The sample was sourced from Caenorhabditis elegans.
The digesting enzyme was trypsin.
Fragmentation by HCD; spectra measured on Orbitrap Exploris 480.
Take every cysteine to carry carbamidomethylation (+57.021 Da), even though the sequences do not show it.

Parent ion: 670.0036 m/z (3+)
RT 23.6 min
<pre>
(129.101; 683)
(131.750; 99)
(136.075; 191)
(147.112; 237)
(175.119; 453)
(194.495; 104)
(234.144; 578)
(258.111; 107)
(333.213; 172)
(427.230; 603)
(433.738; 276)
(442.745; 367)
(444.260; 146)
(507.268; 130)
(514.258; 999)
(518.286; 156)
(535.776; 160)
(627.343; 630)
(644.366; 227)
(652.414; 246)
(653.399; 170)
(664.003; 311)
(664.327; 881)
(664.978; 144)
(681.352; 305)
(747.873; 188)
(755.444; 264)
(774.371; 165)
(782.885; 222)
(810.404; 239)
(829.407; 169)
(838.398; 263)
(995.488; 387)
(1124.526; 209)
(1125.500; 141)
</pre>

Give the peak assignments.
129.101,y1-H2O
136.075,imm(Y)
147.112,y1
234.144,y2
333.213,y3
433.738,b7-H2O++
442.745,b7++
507.268,b8++
514.258,b4
518.286,y5
535.776,b9++
627.343,b5
664.003,parent-H2O+++
664.327,b11++
681.352,y6
747.873,y13++
755.444,b6
774.371,b13++
810.404,y7
829.407,b14-H2O++
838.398,b14++
995.488,y9
1124.526,y10

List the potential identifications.
RELDLKEEGQEYGQVSK 0.99

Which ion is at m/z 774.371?
m/z 774.371 = b13++; the first 13 residues (RELDLKEEGQEYG), charge 2+.

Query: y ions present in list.
y1, y2, y3, y5, y6, y7, y9, y10 and y13.